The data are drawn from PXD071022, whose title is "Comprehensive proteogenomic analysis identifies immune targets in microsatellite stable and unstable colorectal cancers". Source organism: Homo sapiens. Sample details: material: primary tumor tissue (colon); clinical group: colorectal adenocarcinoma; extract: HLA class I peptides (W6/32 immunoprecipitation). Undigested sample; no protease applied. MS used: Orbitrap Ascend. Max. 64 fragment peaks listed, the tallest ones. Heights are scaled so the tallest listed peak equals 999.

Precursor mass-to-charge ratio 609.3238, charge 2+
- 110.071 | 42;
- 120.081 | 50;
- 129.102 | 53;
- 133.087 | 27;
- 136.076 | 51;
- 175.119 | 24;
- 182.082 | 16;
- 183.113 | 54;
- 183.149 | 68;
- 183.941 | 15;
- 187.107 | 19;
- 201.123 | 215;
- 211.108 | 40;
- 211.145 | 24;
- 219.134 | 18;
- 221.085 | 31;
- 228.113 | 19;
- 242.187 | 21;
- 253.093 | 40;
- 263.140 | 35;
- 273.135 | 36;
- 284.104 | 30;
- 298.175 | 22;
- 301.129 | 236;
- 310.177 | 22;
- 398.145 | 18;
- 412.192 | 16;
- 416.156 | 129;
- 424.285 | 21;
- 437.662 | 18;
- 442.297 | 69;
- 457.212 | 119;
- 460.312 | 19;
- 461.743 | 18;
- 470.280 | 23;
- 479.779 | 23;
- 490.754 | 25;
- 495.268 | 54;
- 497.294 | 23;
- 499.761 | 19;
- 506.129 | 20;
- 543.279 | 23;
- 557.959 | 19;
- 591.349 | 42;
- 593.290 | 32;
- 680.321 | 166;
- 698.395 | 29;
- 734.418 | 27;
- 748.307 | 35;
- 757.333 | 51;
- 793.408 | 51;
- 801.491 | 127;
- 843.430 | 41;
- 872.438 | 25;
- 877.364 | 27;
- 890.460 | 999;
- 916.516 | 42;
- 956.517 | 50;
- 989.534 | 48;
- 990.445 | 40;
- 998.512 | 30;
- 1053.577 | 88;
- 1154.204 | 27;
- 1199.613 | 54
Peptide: EVVPLSGMMVR - almost certain, 99%
Formula: C52H92N14O15S2
Calculated mass: 1216.6308 Da
Share of listed intensity explained: 45%
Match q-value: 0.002
From protein: Sickle tail protein homolog (KIAA1217, Q5T5P2)
Location: 875-885
Measured neutral mass: 1216.633 Da
Peak labels: 175.119 [y1+] | 183.149 [internal-PL-CO] | 201.123 [a2+] | 211.108 [b2-H2O+] | 211.145 [internal-PL] | 298.175 [internal-PLS] | 310.177 [b3-H2O+] | 495.268 [y9++] | 593.290 [y5+] | 680.321 [y6+] | 793.408 [y7+] | 890.460 [y8+] | 989.534 [y9+]
Probable co-eluting peptide: YHDPMLKLSI (2+, m/z 608.82): 219.134 [y2+] | 301.129 [b2+] | 416.156 [b3+] | 460.312 [y4+] | 757.333 [b6+] | 801.491 [y7+] | 916.516 [y8+] | 998.512 [b8+] | 1053.577 [y9+]